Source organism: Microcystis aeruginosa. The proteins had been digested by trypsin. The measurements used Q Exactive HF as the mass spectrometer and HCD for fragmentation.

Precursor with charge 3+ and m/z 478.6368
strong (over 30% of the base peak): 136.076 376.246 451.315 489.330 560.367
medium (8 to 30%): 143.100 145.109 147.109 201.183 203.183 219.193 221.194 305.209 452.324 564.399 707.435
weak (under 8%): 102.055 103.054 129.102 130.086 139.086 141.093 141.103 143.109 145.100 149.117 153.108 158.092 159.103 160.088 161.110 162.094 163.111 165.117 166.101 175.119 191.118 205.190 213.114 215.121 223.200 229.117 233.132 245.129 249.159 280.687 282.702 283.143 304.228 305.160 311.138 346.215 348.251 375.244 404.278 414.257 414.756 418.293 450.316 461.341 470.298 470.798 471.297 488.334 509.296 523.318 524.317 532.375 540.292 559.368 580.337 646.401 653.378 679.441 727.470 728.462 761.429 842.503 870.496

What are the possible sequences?
[iTRAQ8plex]-AIAFYLK[iTRAQ8plex] [99%]

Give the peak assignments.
[(451.32, "y1 +K[iTRAQ8plex]"), (564.40, "y2 +L"), (282.70, "y2++"), (376.25, "b1 +[iTRAQ8plex]-A"), (489.33, "b2 +I"), (560.37, "b3 +A"), (707.44, "b4 +F"), (870.50, "b5 +Y"), (348.25, "a1"), (532.38, "a3"), (679.44, "a4"), (842.50, "a5"), (283.14, "internal-FY-CO"), (311.14, "internal-FY"), (136.08, "imm(Y)"), (305.21, "tag ion")]

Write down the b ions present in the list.
b1, b2, b3, b4 and b5.

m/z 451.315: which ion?
The ion y1 accounts for m/z 451.315: the last residue (K), charge 1+.